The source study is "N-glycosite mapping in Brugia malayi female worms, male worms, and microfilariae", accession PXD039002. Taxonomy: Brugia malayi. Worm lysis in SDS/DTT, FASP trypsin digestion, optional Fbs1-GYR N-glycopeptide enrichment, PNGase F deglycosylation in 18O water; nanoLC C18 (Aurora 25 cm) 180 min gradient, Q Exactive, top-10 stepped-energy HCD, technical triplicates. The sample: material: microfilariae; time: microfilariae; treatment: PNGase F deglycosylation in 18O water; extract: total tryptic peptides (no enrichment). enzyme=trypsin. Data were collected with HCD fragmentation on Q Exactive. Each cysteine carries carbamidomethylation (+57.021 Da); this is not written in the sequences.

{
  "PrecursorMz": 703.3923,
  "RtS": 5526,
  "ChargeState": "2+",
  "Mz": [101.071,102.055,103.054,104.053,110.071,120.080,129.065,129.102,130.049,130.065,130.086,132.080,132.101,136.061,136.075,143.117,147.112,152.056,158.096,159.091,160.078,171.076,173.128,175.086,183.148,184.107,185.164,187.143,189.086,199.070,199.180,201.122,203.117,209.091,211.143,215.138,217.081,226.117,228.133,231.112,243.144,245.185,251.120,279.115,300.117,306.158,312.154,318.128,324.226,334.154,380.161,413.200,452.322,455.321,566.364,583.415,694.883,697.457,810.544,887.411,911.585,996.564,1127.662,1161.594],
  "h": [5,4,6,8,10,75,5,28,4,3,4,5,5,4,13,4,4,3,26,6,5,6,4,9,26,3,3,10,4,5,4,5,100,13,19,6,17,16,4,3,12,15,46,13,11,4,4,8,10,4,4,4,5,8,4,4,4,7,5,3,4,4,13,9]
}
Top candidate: FMTDTINKPILL - confident, 99%
Modified residues: none
Elemental formula: C65H108N14O18S
Calculated mass: 1404.7687 Da
Error: +1.0 ppm
Matched intensity: 36%
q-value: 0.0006
Precursor neutral mass: 1404.770 Da
Order not fixed by the main ion series: F1-M2, P9-I10
Ions assigned: Imm-M (104.053), Imm-F (120.080), y1 (132.101), y2 (245.185), a2 (251.120), b2 (279.115), internal-TDT-H2O (300.117), internal-TDT (318.128), internal-PIL (324.226), b3 (380.161), internal-KPIL (452.322), y4 (455.321), y5 (583.415), y6 (697.457), y7 (810.544), y8 (911.585), y10 (1127.662), b10 (1161.594)